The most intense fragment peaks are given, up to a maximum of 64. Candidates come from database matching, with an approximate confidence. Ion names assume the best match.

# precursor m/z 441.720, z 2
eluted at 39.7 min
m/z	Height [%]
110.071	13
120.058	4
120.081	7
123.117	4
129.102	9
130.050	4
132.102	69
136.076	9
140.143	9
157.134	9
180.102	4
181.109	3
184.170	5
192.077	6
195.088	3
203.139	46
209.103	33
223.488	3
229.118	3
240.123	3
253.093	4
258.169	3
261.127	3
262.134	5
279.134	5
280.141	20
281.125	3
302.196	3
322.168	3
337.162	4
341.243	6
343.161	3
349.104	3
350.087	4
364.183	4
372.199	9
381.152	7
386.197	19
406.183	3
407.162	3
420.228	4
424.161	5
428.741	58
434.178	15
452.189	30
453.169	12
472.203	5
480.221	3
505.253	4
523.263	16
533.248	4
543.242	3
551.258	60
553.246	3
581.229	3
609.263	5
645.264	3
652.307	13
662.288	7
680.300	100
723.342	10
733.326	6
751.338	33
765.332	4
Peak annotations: y1 (132.102), y2 (203.139), b2 (209.103), b3 (280.141), b4 (337.162), b5 (452.189), b6 (551.258), b7 (680.300), b8 (751.338), b5-H2O (434.178), b6-H2O (533.248), b7-H2O (662.288), b8-H2O (733.326), a2 (181.109), a6 (523.263), a7 (652.307), a8 (723.342), internal VE (229.118), internal AGDV (343.161), internal HAGD (381.152), imm(H) (110.071)
Best hit: AHAGDVEAL (confidence 0.99)
Mods: none
Molecular formula: C37H59N11O14
Share of listed intensity explained: 65%
Organism: Homo sapiens
Observed mass: 881.425 Da
Order taken from the database: A1-H2

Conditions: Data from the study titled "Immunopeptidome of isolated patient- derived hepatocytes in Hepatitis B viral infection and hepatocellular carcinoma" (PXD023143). The sample was sourced from Homo sapiens. Sample conditions: extract: HLA-I bound peptides (immunoprecipitation). No protease digestion was performed before the peptides were measured. Spectra were acquired by HCD fragmentation; the instrument was Orbitrap Fusion Lumos.